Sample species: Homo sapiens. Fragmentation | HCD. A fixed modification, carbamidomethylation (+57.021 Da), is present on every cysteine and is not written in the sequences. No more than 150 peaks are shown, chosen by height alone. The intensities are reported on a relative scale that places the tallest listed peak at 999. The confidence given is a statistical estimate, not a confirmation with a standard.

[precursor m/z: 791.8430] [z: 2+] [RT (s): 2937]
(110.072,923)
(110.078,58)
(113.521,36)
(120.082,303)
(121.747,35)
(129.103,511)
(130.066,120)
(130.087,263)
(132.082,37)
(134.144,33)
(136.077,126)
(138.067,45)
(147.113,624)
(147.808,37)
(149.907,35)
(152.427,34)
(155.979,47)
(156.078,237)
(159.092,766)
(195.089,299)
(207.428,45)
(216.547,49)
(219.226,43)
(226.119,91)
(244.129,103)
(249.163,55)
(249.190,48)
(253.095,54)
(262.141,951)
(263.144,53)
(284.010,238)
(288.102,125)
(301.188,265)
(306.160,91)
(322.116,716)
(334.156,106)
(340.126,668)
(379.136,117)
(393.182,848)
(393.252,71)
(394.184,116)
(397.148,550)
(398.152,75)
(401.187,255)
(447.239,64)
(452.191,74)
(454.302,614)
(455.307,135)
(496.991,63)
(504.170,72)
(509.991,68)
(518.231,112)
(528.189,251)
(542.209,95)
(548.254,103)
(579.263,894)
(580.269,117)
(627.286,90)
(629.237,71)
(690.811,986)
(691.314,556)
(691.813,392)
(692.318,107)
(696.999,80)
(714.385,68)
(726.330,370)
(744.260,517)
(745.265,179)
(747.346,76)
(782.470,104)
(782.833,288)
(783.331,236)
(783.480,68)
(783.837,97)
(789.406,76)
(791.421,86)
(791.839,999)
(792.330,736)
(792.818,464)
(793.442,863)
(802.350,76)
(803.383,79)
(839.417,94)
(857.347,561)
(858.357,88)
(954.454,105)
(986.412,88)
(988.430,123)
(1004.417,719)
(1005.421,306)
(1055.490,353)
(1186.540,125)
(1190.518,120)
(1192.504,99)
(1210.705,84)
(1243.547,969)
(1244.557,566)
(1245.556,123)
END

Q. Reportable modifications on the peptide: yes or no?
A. No, there is none to report.

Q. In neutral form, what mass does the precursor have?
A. 1581.671 Da [(m/z − 1.00728) × 2].

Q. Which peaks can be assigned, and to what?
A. y1 +K at 147.113, y2 +D at 262.141, y3 +M at 393.182, y4 +W at 579.263, y5 +F at 726.330, y6 +I at 839.417, y8 +TD at 1055.490, y9 +M at 1186.540, y10 +G at 1243.547, y11^2 +H at 690.811, b3 +SDH at 340.126, b4 +G at 397.148, b5 +M at 528.189, b6 +T at 629.237, b7 +D at 744.260, b8 +I at 857.347, b9 +F at 1004.417, y1-18 at 129.103, y1-17 at 130.087, y2-18 at 244.129, b3-18 at 322.116, b4-18 at 379.136, b9-18 at 986.412, precursor-18^2 at 782.833, precursor^2 at 791.839, int. HG at 195.089, int. DH at 253.095, int. FW-28 at 306.160, int. FW at 334.156, int. IFW at 447.239, immonium H at 110.072, immonium F at 120.082, immonium W at 159.092, y2 iso1 at 263.144, y3 iso1 at 394.184, b4 iso1 at 398.152, y4 iso1 at 580.269, y11^2 iso1 at 691.314, y11^2 iso2 at 691.813, y11^2 iso3 at 692.318, b7 iso1 at 745.265, precursor-18^2 iso1 at 783.331, precursor-18^2 iso2 at 783.837, b8 iso1 at 858.357, b9 iso1 at 1005.421, y10 iso1 at 1244.557, y10 iso2 at 1245.556

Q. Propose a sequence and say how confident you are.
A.
#1 SDHGMTDIFWMDK (99%)

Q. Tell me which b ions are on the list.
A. b3, b4, b5, b6, b7, b8 and b9.